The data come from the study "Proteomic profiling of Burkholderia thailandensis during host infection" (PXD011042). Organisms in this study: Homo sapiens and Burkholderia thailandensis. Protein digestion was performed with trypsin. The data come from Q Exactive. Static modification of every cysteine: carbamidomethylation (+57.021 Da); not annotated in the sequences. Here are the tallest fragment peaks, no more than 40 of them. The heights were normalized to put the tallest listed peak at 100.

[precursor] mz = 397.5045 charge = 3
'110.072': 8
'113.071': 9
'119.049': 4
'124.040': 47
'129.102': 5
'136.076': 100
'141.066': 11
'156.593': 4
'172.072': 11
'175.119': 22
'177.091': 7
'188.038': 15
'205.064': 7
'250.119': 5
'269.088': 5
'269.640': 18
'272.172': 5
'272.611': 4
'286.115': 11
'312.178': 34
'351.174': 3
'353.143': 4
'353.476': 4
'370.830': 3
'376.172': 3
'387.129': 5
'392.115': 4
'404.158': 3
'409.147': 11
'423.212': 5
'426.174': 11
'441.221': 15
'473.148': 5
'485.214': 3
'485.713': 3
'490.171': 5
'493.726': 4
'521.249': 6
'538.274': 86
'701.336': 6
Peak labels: 175.119 y1 +R, 312.178 y2 +H, 156.593 y2++, 441.221 y3 +E, 538.274 y4 +P, 269.640 y4++, 701.336 y5 +Y, 351.174 y5++, 493.726 y8++ +GNN, 205.064 b2 +GM(ox), 490.171 b5 +GNN, 423.212 y3-H2O, 521.249 y4-NH3, 485.214 y8-NH3++, 141.066 b2-CH4SO, 426.174 b5-CH4SO, 473.148 b5-NH3, 376.172 precursor-CH4SO+++, 172.072 internal GN, 286.115 internal GNN, 110.072 imm. H, 136.076 imm. Y, 485.713 y8-NH3++ isotope
Match: GM(ox)GNNYPEHR
Estimated confidence: 0.99
Modified residues: oxidation on M2
Chemical formula: C48H71N17O17S
Calculated monoisotopic mass: 1189.4935 Da
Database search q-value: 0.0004
Stretches of unproven order: G1-M2, G3-N5